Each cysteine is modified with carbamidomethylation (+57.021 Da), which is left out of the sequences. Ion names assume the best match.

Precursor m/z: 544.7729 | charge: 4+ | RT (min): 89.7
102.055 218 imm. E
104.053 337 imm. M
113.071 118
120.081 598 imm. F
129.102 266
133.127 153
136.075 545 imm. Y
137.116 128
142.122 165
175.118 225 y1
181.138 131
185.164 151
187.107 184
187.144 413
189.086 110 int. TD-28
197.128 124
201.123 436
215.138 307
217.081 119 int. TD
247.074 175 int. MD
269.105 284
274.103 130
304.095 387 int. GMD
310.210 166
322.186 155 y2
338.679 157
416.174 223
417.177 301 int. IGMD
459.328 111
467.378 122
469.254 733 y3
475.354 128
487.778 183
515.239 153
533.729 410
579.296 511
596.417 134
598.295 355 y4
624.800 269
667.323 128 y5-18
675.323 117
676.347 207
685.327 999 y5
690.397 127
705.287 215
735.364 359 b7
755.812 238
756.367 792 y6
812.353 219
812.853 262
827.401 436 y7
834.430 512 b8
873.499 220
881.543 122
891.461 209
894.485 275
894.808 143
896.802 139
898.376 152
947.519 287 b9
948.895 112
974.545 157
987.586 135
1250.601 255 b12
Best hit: AGYTDKVVIGMDVAASEFFR, very high
Modifications: none
Formula: C98H150N24O30S
Calculated monoisotopic mass: 2175.0670 Da
Explained intensity: 48%
Bond coverage: 11 of 19
Protein match: Alpha-enolase (ENO1, P06733)
Location: 234-253
Measured neutral mass: 2175.062 Da

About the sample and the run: Origin (species): Homo sapiens. Sample details: extract: whole proteome; method: triplex SILAC (light/medium/heavy), basic reversed-phase fractionation, Q Exactive; silac mix: light lenalidomide 1 uM, medium lenalidomide 10 uM, heavy DMSO; fraction: 16. Digestion enzyme: trypsin. The fragmentation method was HCD.